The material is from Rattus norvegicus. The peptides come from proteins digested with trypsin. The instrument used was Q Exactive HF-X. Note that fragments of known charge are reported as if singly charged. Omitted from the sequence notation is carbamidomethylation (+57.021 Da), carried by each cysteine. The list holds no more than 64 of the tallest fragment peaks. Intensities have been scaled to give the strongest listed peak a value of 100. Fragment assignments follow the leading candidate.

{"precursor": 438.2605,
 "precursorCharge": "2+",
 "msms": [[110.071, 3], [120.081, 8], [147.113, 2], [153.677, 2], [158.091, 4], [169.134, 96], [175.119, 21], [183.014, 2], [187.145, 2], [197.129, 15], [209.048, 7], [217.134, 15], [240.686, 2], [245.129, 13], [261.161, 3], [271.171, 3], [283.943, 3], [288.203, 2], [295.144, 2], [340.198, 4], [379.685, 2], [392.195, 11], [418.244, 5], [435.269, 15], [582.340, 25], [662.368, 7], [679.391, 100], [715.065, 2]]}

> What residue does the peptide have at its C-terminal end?
R (arginine).

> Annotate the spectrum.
[(679.391, "y5"), (169.134, "a2"), (582.340, "y4"), (175.119, "y1"), (217.134, "internal PF-CO"), (435.269, "y3"), (197.129, "b2"), (245.129, "internal PF"), (392.195, "internal PFF"), (120.081, "immonium F"), (662.368, "y5-NH3"), (418.244, "y3-NH3"), (158.091, "y1-NH3"), (340.198, "y5^2+"), (261.161, "internal FL"), (295.144, "internal FF"), (288.203, "y2")]

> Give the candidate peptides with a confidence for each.
PVPFFLR
Assignment confidence: firm, 99%

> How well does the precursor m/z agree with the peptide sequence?
m/z (calc) = 438.2605; error = -0.1 ppm.

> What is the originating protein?
Large ribosomal subunit protein uL15m (Mrpl15, A6JFJ5), residues 189 to 195.

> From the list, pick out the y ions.
y1, y2, y3, y4 and y5.

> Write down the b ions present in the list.
b2.